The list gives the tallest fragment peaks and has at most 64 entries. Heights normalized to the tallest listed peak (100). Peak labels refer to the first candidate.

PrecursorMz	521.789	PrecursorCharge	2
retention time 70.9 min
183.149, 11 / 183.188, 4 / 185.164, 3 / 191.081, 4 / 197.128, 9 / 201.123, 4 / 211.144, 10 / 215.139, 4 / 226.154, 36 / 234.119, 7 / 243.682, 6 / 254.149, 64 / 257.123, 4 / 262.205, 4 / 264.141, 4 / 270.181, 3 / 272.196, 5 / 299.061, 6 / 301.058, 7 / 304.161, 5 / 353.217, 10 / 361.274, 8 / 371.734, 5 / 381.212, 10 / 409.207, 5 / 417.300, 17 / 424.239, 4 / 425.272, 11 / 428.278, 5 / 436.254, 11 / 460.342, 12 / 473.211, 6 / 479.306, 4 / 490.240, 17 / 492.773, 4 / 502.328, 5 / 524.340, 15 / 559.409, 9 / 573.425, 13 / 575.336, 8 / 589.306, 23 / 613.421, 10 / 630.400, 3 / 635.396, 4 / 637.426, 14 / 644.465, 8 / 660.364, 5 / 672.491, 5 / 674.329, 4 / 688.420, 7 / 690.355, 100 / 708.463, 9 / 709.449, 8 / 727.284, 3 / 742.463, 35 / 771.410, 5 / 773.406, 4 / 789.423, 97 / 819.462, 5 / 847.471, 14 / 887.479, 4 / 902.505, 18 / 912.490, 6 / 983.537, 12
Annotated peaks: 201.123 = int. VT, 226.154 = a(2), 254.149 = b(2), 304.161 = y(2), 353.217 = b(3), 436.254 = b(4)-H2O, 473.211 = y(3)-NH3, 490.240 = y(3), 589.306 = y(4), 690.355 = y(5), 771.410 = y(6)-H2O, 789.423 = y(6), 902.505 = y(7)
Best candidate: (carb)-PIVTVWER (secure, 99%)
Modifications: carbamylation on the N-terminus
Molecular formula: C48H75N13O13
Calculated monoisotopic mass: 1041.5607 Da
Bond coverage: 6 of 7
Source protein: Regulation of nuclear pre-mRNA domain-containing protein 1A (RPRD1A, Q96P16)
Species: Homo sapiens
Measured neutral mass: 1041.563 Da

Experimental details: Taxon: Homo sapiens. Digestion was done with trypsin. The data were collected using HCD fragmentation.